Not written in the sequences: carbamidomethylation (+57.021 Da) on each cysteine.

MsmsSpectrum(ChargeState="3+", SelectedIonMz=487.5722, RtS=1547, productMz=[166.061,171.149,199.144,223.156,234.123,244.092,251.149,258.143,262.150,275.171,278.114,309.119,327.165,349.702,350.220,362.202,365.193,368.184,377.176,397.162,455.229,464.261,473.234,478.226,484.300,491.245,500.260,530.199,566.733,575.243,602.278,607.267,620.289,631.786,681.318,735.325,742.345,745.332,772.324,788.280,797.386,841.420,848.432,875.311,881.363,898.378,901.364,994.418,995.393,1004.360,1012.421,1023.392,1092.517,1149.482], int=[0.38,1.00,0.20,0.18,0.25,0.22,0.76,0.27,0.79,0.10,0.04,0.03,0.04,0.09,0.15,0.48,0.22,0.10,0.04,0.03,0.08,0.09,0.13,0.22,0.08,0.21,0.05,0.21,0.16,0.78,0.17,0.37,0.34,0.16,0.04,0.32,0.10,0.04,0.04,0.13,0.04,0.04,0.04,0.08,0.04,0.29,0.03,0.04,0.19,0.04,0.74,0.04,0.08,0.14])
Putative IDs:
* VVIHNYDEESQK 99%
Modified residues: none
Chemical formula: C63H97N17O23
Monoisotopic mass: 1459.6943 Da
Bonds covered: 9 of 11
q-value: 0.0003
Protein match: Complement C3 (LOC106569365, A0A1S3LZ12)
Position in protein: 840-851
Organism: Salmo salar
Precursor neutral mass: 1459.695 Da
Peak identities:
a2 171.149
b2 199.144
internal IH-CO 223.156
internal IH 251.149
y2-NH3 258.143
y2 275.171
internal NY 278.114
internal VIH 350.220
y3 362.202
internal IHN 365.193
internal VIHN 464.261
y4-H2O 473.234
y4 491.245
internal HNYD 530.199
y9-NH3^2+ 566.733
y9^2+ 575.243
y5-H2O 602.278
y5 620.289
y10^2+ 631.786
y11^2+ 681.318
b7 841.420
y7 898.378
y8-H2O 994.418
y8-NH3 995.393
y8 1012.421
y9 1149.482

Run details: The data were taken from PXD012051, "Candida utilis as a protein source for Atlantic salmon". Sample species: Salmo salar. Conditions of this sample: material: blood plasma. Proteins were proteolysed with trypsin. Acquired on Q Exactive.